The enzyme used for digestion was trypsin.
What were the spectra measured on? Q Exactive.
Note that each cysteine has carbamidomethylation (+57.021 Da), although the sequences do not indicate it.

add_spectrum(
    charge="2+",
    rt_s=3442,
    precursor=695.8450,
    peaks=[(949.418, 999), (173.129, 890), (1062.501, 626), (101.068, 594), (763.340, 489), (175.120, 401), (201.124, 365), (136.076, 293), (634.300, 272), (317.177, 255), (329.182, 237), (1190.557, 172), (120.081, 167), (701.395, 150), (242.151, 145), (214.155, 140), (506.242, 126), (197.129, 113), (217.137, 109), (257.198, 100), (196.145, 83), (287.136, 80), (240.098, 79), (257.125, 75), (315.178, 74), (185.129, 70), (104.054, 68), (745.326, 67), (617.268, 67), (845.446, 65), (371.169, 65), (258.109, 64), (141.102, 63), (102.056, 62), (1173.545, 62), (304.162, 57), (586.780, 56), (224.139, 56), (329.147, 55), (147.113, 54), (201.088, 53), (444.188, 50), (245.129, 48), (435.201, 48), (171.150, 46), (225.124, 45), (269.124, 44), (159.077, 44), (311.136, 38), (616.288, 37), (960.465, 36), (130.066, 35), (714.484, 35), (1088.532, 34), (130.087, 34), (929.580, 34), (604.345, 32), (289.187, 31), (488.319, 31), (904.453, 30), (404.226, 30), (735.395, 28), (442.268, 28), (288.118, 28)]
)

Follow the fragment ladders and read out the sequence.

The 2+ precursor at m/z 695.8450 corresponds to a neutral mass of 1389.675 Da.

Series: y; read from: C-terminus; start: water plus a proton (19.018):
y1 175.120: +156.102 = R
y2 304.162: +129.042 = E
y3 435.201: +131.039 = M
y4 506.242: +71.041 = A
y5 634.300: +128.058 = Q
y6 763.340: +129.040 = E
y7 949.418: +186.078 = W
y8 1062.501: +113.083 = L/I
y9 1190.557: +128.056 = Q
From the final y ion to the full peptide (MH+): 200.13 = a gap that may be L/I + S, or T + V (this step gives no order)

b series, read from the N-terminus, starting from a proton (1.007):
b2 201.124: +200.117 = a gap that may be L/I + S, or T + V (this step gives no order)
b3 329.182: +128.058 = Q
b4 442.268: +113.086 = L/I

What the steps support is <gap 200.117>QLWEQAMER; they leave the rest open. Each L may be isoleucine.

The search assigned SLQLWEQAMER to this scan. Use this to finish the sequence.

200.117 Da is SL, whose residues add up to 200.116.
Peptide mass: 1389.671 Da (calculated).

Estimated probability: 99%
Ions assigned: 175.120 y1 +R, 304.162 y2 +E, 435.201 y3 +M, 506.242 y4 +A, 634.300 y5 +Q, 763.340 y6 +E, 949.418 y7 +W, 1062.501 y8 +L, 1190.557 y9 +Q, 201.124 b2 +SL, 329.182 b3 +Q, 442.268 b4 +L, 287.136 y2-NH3, 616.288 y5-H2O, 617.268 y5-NH3, 745.326 y6-H2O, 1173.545 y9-NH3, 586.780 y9-H2O 2+, 173.129 a2, 214.155 internal LQ-CO, 240.098 internal EQ-H2O, 242.151 internal LQ, 258.109 internal EQ, 311.136 internal EQA-H2O, 329.147 internal EQA, 444.188 internal WEQ, 102.056 Imm-E, 104.054 Imm-M
Apparently also in the isolation window: TGEALVSVLQQDGSPSITQR, charge 3, m/z 696.03; its peaks: 159.077 b2, 288.118 b3, 404.226 y3, 604.345 y5, 701.395 y6, 845.446 y8, 1088.532 y10